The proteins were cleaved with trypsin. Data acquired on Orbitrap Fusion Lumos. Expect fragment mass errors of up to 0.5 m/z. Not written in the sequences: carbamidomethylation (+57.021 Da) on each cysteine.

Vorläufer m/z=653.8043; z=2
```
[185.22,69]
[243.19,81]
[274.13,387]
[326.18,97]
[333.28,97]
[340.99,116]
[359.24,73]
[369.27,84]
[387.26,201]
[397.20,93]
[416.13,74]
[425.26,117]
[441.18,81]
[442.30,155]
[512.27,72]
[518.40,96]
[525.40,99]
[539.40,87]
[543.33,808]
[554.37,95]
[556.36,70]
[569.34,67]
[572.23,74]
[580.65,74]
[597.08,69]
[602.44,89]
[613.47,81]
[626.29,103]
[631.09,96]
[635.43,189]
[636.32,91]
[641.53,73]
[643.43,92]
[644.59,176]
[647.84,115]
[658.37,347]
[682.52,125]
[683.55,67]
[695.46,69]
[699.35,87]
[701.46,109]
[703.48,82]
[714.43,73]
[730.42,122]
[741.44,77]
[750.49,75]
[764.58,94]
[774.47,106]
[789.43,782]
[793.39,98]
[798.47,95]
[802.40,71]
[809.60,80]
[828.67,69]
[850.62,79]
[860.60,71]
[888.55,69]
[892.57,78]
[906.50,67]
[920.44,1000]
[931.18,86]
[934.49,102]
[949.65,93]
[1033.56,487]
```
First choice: SGELMMDPIDAK
How sure: 99%
Next best: none close
Elemental formula: C54H91N13O20S2
Error: -0.3 ppm
Share of listed intensity explained: 48%
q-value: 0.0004
Precursor neutral mass: 1305.594 Da
Order not fixed by the main ion series: S1-E3, P8-I9, D10-K12
Peak identities: 333.28 = y3, 543.33 = y5, 658.37 = y6, 789.43 = y7, 920.44 = y8, 1033.56 = y9, 274.13 = b3, 387.26 = b4, 518.40 = b5, 525.40 = y5-H2O, 369.27 = b4-H2O, 359.24 = a4